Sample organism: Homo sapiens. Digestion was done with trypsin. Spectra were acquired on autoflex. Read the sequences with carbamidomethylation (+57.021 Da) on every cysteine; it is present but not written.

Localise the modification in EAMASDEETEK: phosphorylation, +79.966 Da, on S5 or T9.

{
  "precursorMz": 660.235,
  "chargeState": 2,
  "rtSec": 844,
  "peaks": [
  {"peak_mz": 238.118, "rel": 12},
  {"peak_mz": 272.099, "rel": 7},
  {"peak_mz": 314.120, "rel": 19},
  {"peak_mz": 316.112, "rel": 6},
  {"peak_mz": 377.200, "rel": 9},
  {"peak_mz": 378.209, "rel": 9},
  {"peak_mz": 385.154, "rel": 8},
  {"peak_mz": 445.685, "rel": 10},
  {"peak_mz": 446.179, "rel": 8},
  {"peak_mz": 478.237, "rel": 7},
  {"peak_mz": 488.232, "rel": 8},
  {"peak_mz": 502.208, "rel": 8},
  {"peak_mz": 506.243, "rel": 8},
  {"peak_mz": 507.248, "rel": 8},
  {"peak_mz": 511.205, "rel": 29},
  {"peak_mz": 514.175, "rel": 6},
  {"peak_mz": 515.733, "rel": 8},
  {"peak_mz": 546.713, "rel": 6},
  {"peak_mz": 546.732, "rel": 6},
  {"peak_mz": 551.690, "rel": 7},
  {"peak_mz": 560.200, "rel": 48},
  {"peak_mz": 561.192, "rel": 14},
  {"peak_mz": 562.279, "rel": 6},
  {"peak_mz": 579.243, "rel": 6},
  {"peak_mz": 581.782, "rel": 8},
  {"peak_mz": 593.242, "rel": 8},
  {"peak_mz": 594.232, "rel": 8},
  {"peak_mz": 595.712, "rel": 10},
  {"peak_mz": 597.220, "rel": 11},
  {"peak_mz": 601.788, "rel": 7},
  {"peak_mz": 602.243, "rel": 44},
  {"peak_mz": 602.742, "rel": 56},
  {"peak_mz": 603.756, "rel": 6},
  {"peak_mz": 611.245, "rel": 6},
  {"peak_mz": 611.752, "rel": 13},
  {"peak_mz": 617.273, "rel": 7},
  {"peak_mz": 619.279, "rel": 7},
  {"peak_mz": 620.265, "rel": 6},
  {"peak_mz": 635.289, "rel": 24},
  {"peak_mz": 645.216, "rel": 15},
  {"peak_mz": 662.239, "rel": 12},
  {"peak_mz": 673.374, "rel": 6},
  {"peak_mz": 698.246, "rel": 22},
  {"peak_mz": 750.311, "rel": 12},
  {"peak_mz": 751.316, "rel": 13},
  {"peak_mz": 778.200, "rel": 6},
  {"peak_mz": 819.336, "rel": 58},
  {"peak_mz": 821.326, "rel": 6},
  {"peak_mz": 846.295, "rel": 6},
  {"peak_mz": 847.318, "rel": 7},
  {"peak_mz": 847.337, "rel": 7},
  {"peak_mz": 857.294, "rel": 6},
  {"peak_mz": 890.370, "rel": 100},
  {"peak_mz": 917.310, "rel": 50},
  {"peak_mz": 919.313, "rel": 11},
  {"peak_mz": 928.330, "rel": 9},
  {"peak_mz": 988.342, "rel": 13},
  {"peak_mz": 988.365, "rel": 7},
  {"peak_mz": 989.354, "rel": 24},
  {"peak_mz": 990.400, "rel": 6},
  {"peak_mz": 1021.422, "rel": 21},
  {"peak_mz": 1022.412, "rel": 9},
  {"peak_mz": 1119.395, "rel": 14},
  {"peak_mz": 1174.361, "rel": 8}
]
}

Result: site S5, EAMAS(ph)DEETEK. On the basis of y(3) at 377.200, y(5) at 635.289 and y(6) at 750.311, the site that fits is S5, not T9.

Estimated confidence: almost certain
Ion assignments: b(3)-H2O = 314.120, y(3) = 377.200, b(4)-H2O = 385.154, y(8)-H3PO4^2+ = 445.685, y(4)-H2O = 488.232, y(4) = 506.243, y(9)-H3PO4^2+ = 511.205, y(10)-H3PO4^2+ = 546.732, y(9)-NH3^2+ = 551.690, y(9)^2+ = 560.200, y(10)^2+ = 595.712, precursor-H3PO4^2+ = 611.245, y(5)-H2O = 617.273, y(5) = 635.289, y(6) = 750.311, y(7)-H3PO4 = 819.336, y(8)-H3PO4 = 890.370, y(7) = 917.310, y(8) = 988.342, y(9)-H3PO4 = 1021.422, y(9) = 1119.395